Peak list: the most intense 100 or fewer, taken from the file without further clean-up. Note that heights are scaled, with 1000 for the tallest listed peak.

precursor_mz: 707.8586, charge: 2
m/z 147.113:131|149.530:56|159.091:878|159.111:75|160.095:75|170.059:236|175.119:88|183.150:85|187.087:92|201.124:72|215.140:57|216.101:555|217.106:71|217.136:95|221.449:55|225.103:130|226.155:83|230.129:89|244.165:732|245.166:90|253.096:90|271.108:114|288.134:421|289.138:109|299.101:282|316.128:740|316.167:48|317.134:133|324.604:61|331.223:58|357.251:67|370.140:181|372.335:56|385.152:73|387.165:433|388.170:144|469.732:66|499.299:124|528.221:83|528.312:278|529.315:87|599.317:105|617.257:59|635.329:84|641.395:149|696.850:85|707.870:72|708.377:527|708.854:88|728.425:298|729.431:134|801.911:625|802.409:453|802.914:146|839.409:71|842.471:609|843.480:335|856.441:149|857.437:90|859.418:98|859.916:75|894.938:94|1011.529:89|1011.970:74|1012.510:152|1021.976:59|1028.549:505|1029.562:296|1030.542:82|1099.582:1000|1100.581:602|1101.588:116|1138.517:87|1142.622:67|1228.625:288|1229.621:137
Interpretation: WEAWNSLGNLPK - secure, 99%
Modifications: none | Chemical formula: C66H95N17O18 | Mass error: -1.0 ppm | Bond coverage: 10 of 11 | Observed mass: 1413.703 Da | Residues the ladder does not order: G8-N9
What each peak is:
  147.113 y1
  159.091 Imm-W
  160.095 Imm-W+i
  201.124 internal SL
  226.155 y2-H2O
  244.165 y2
  245.166 y2+i
  288.134 a2
  289.138 a2+i
  316.128 b2
  317.134 b2+i
  357.251 y3
  387.165 b3
  388.170 b3+i
  528.312 y5
  529.315 y5+i
  641.395 y6
  728.425 y7
  729.431 y7+i
  842.471 y8
  843.480 y8+i
  1011.529 y9-NH3
  1028.549 y9
  1099.582 y10
  1100.581 y10+i
  1101.588 y10+2i
  1228.625 y11
  1229.621 y11+i

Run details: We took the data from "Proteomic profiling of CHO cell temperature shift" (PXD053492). The sample was sourced from Cricetulus griseus. The sample: strain: CHO-K1 (monoclonal antibody producing); material: cells; medium: SFM-II; treatment: temperature shift to 31 °C. Digestion enzyme: trypsin. The instrument was Orbitrap Eclipse, and the fragmentation method was HCD.